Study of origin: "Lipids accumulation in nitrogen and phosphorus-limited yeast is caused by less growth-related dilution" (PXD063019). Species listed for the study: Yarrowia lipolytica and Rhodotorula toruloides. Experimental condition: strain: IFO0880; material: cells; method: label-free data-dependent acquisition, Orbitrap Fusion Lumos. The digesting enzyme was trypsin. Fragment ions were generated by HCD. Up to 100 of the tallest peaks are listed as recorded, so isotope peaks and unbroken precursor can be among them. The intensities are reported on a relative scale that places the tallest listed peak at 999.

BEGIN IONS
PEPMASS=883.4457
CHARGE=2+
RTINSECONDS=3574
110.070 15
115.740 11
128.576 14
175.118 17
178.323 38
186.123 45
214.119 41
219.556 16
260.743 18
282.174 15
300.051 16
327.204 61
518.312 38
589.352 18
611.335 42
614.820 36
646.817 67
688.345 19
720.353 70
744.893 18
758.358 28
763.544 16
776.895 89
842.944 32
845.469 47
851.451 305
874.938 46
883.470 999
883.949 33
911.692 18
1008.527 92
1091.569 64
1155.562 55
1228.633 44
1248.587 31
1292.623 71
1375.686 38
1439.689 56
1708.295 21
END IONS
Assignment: NVIFHM(ox)YNAAAPVFR
Match confidence: 99%
Other possibilities: none in contention
Molecular formula: C82H120N22O20S
Calculated monoisotopic mass: 1764.8770 Da
Error: -0.1 ppm
Share of listed intensity explained: 52%
Bonds covered: 9 of 14
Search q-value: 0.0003
Observed mass: 1764.877 Da
Order not fixed by the main ion series: N1-V2, N8-A10, P12-F14
Annotated peaks: H immonium at 110.070, y(1) at 175.118, a(2) at 186.123, b(2) at 214.119, b(3) at 327.204, y(4) at 518.312, y(5) at 589.352, b(5) at 611.335, y(11)-CH4SO++ at 614.820, y(11)++ at 646.817, y(12)++ at 720.353, y(13)-CH4SO++ at 744.893, b(6) at 758.358, y(13)++ at 776.895, y(8) at 845.469, precursor-CH4SO++ at 851.451, precursor-NH3++ at 874.938, y(9) at 1008.527, y(10)-CH4SO at 1091.569, y(10) at 1155.562, y(11)-CH4SO at 1228.633, b(11) at 1248.587, y(11) at 1292.623, y(12) at 1439.689